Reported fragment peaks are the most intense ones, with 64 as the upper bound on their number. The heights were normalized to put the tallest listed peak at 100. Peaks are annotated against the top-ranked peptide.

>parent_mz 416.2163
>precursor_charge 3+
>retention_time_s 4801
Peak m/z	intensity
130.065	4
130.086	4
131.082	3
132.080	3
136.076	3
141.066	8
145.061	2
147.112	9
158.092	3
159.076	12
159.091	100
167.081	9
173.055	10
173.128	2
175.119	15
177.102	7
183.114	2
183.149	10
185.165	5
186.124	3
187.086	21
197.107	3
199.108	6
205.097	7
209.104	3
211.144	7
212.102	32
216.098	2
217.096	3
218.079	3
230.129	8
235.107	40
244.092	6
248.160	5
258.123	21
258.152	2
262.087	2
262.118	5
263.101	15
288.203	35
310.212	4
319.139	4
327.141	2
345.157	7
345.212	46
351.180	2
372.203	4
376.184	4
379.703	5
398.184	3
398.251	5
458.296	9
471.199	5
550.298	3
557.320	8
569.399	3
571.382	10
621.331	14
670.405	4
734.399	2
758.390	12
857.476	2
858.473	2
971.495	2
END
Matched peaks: [(175.119, "y1 +R"), (288.203, "y2 +L"), (550.298, "y4 +FD"), (621.331, "y5 +A"), (758.390, "y6 +H"), (379.703, "y6(2+)"), (857.476, "y7 +V"), (971.495, "y8 +N"), (158.092, "y1-NH3"), (258.123, "b3-H2O"), (858.473, "y7+i")]
Proposed peptides:
  AGFNVHAFDLR | secure, 99%
Formula: C57H83N17O15; Monoisotopic mass: 1245.6255 Da; Bond coverage: 7 of 10; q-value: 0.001; From protein: L-threonate dehydrogenase (ygbJ, Q1LMB2); Protein positions: 24-34; Neutral mass: 1245.627 Da

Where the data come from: The biological material was derived from Cupriavidus metallidurans CH34. Conditions of this sample: medium: Tris-buffered mineral salt medium with sodium gluconate. Digested with trypsin. These are HCD spectra acquired on Orbitrap Exploris 480.